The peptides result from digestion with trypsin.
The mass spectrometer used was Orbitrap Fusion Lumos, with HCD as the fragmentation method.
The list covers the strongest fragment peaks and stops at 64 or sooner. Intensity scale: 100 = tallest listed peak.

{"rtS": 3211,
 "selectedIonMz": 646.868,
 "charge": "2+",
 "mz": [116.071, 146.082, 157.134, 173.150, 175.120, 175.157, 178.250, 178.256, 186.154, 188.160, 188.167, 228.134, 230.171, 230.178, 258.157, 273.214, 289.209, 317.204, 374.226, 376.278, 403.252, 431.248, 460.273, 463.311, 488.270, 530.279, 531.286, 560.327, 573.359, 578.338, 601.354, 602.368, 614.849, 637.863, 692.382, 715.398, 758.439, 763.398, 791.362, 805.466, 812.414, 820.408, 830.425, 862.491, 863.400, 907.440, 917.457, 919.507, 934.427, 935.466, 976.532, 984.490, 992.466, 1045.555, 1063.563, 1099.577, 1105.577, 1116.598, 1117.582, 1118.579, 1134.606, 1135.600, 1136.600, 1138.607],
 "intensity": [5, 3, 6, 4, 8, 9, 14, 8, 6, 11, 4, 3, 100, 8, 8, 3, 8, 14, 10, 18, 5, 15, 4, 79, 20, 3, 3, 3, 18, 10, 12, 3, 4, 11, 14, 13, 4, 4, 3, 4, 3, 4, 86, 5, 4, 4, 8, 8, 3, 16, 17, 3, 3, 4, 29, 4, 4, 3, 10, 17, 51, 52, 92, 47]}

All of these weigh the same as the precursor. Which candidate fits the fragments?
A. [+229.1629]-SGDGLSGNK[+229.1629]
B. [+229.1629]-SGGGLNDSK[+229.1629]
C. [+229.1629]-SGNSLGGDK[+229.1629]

Answer: B, [+229.1629]-SGGGLNDSK[+229.1629]. Matched b and y ions per candidate: 6 for A, 16 for B and 8 for C.

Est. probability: 99%
Ion assignments:
228.134 → int(GGL)
230.171 → cleaved tag
289.209 → a1
317.204 → b1
374.226 → b2
376.278 → y1
403.252 → a3
431.248 → b3
460.273 → a4
463.311 → y2
488.270 → b4
560.327 → y3-18
573.359 → a5
578.338 → y3
601.354 → b5
637.863 → precursor-18(2+)
692.382 → y4
715.398 → b6
805.466 → y5
812.414 → b7-18
830.425 → b7
862.491 → y6
917.457 → b8
919.507 → y7
976.532 → y8